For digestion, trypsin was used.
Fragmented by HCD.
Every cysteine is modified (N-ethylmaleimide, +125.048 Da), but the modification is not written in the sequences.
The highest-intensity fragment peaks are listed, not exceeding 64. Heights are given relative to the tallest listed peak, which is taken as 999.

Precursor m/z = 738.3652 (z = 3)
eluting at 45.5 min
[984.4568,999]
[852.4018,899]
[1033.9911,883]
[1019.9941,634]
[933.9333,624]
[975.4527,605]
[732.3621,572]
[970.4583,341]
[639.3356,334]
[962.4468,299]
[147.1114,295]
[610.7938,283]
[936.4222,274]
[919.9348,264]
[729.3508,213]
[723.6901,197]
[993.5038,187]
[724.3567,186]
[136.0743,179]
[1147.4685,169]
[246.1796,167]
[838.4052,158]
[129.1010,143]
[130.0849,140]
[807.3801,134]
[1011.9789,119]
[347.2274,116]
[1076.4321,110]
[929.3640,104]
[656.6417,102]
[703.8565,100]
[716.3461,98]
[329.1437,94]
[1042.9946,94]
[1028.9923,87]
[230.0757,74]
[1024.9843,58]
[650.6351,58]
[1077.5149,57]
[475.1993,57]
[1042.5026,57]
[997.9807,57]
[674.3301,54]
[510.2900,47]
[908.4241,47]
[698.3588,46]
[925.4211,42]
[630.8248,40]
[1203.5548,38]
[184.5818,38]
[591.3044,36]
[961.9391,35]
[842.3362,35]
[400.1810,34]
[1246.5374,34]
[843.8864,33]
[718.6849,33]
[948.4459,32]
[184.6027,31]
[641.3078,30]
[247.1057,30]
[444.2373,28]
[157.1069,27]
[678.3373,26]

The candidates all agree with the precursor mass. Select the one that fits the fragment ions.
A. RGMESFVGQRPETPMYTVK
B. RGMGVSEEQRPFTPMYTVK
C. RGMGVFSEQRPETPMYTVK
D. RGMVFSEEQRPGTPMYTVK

RGMVFSEEQRPGTPMYTVK (D).

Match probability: 99%
Peak identities:
984.4568	b17²⁺
852.4018	b15²⁺
1033.9911	b18²⁺
1019.9941	y18-H2O²⁺
933.9333	b16²⁺
975.4527	b17-H2O²⁺
732.3621	p-H2O³⁺
639.3356	y11²⁺
147.1114	y1
610.7938	b10²⁺
936.4222	b8
729.3508	b13-H2O²⁺
993.5038	y9
136.0743	imm Y
246.1796	y2
129.1010	y1-H2O
130.0849	y1-NH3
807.3801	b7
347.2274	y3
703.8565	y12²⁺
1028.9923	y18²⁺
1024.9843	b18-H2O²⁺
510.2900	y4
908.4241	a8
925.4211	b16-NH3²⁺
630.8248	y11-NH3²⁺
1203.5548	b10-NH3
591.3044	b5
843.8864	b15-NH3²⁺
444.2373	b4
678.3373	b6